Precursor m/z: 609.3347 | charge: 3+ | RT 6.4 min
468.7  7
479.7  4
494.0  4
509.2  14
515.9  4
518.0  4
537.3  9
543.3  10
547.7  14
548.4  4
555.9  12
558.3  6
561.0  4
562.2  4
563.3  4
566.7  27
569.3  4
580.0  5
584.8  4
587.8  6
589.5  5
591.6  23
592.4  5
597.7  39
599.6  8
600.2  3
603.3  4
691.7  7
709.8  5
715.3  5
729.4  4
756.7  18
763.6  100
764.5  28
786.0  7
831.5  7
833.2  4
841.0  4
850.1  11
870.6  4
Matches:
1. GAATPGQKGTSNATRIPAK, 90%
Mods: none
Elemental formula: C76H132N26O26
Calculated mass: 1824.9806 Da
Intensity explained: 37%
Bond coverage: 5 of 18
Neutral mass: 1824.982 Da
Fragment assignments: 543.3 [y16+++]; 558.3 [y11++]; 566.7 [y17+++]; 756.7 [b16++ or y7]; 763.6 [y15++]; 870.6 [y8]

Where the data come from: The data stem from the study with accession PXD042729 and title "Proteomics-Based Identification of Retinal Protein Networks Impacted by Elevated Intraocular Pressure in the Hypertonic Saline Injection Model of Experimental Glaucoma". Sampled organism(s): Rattus norvegicus. Recorded for this sample: strain: Brown Norway; material: retina; health: ocular hypertension; treatment: hypertonic saline episcleral vein injection; time: 3 weeks after ocular hypertension. Enzymatic digestion was performed using trypsin. The instrument was LTQ Orbitrap Velos. Fragment tolerance: 0.5 m/z.